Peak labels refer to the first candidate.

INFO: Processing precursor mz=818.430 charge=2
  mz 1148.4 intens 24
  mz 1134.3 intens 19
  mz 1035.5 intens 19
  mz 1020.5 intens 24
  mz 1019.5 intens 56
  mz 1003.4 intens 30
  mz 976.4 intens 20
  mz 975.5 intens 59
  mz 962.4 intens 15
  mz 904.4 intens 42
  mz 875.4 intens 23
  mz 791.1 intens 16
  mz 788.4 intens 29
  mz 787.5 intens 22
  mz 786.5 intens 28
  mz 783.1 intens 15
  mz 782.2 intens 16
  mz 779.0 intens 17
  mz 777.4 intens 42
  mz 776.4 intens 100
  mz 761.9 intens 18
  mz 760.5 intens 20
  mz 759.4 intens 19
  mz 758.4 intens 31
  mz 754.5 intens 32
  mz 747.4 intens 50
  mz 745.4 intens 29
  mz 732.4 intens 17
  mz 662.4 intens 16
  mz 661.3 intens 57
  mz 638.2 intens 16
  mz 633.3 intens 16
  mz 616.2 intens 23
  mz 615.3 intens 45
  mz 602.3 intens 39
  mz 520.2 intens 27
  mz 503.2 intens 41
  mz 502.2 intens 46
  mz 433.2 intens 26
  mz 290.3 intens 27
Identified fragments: y6 661.3; y7 +D 776.4; y8 +K 904.4; y9 +V 1003.4; y11++ +SL 602.3; b3 +(+57.02)-LFD 433.2; b4 +S 520.2; b5 +L 633.3; b6 +V 732.4; b8 +KD 975.5; b13++ 745.4; b5-H2O 615.3; a2 290.3; b4-H2O or y9++ 502.2; b5-H2O 13C 616.2; y6 13C 662.4; y7 13C 777.4; b8 13C 976.4
Candidate: (+57.02)-LFDSLVKDGEKAEK
Confidence: toss-up, 50%
Close rivals: LFD(+57.02)SLVKDGEKAEK, long shot, 20%
The peaks do not settle the modification site.
Neutral mass: 1634.845 Da

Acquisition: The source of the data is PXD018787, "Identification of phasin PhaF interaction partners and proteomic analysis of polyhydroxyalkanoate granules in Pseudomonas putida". Material from Pseudomonas putida KT2440 was analysed. Experimental condition: strain: KT2440; material: soluble cell lysate, Ni-Sepharose eluate; treatment: His6-PhaF bait pull-down; medium: M63 nitrogen-limited minimal medium with 15 mM sodium octanoate; time: 24 hours; extract: Ni-Sepharose affinity elution. Enzyme: trypsin. Instrument: LTQ Orbitrap Velos (fragmentation by CID). Fragments were measured at unit resolution, so match them within 0.5 m/z.